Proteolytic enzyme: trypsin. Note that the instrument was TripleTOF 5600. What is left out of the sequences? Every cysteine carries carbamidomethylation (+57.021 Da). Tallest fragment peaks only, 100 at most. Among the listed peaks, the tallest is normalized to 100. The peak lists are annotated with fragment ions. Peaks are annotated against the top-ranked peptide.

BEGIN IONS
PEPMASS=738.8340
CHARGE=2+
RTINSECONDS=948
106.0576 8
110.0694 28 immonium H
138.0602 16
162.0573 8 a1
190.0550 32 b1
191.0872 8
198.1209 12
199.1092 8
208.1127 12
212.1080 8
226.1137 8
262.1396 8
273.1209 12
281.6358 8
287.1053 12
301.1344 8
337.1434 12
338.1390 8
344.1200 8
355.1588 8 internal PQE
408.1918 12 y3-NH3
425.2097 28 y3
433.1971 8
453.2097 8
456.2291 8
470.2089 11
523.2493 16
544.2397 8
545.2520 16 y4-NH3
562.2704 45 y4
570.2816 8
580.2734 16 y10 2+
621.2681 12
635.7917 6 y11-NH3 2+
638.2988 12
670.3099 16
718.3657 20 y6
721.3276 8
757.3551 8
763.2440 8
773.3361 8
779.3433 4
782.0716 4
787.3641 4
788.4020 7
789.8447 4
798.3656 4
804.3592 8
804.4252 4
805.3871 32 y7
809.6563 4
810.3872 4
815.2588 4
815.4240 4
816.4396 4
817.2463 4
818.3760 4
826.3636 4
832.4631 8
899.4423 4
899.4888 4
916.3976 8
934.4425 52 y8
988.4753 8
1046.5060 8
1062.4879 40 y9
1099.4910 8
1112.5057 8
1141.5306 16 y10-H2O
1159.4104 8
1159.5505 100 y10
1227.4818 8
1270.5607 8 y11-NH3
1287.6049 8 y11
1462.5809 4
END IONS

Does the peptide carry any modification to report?
Yep: acetylation on the N-terminus and oxidation on M1.

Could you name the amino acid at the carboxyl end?
It is arginine (R).

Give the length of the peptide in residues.
It contains 12 residues.

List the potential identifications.
[+42.0106]-M[+15.9949]QPQESGVHYSR - confident

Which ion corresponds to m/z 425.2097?
The ion observed at m/z 425.2097 is y3. It represents the last 3 residues (YSR), charge 1+.

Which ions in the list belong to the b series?
b1.

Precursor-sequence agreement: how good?
The calculated m/z comes out at 738.8304, for an error of +4.8 ppm.

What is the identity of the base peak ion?
The annotation at m/z 1159.5505 is y10, which stands for the last 10 residues (PQESGVHYSR), charge 1+.